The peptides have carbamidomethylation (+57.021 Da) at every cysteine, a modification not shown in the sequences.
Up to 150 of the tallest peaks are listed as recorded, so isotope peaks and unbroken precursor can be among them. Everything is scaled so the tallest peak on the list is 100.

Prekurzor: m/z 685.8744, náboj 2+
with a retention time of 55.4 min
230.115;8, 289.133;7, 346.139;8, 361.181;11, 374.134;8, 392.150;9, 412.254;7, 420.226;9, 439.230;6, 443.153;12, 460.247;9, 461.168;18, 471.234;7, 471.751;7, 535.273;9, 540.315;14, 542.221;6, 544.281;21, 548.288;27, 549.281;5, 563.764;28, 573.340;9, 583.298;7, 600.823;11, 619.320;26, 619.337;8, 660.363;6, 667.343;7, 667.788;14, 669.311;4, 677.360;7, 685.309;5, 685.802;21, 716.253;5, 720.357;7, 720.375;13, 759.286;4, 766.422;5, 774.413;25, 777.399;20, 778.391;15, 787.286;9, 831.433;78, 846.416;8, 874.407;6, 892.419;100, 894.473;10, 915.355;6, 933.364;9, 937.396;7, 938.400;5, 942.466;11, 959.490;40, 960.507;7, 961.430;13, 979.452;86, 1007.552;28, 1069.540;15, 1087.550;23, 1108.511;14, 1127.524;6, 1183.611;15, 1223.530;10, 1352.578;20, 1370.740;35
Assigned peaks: y(3) = 361.181, y(4) = 460.247, y(5) = 573.340, y(6) = 660.363, y(8) = 774.413, y(9) = 831.433, y(10) = 959.490, y(11) = 1087.550, y(11)++ = 544.281, y(12)++ = 600.823, b(4) = 412.254, b(5) = 540.315, y(10)-NH3 = 942.466, y(11)-H2O = 1069.540, y(11)-H2O++ = 535.273, y(12)-NH3 = 1183.611, b(10)-NH3 = 894.473, parent-NH3++ = 677.360, parent = 1370.740
Putative peptide: GLLQQGGGSLVGER
Confidence: 99%
Alternatives: n/a
Formula: C57H99N19O20; Intensity explained: 35%; Observed mass: 1369.734 Da

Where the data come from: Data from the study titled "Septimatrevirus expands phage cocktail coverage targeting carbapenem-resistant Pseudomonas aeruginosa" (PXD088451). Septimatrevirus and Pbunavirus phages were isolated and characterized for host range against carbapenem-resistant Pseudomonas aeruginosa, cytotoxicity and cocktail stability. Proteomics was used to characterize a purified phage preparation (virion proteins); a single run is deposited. Proteolytic enzyme: trypsin. Acquired on timsTOF HT.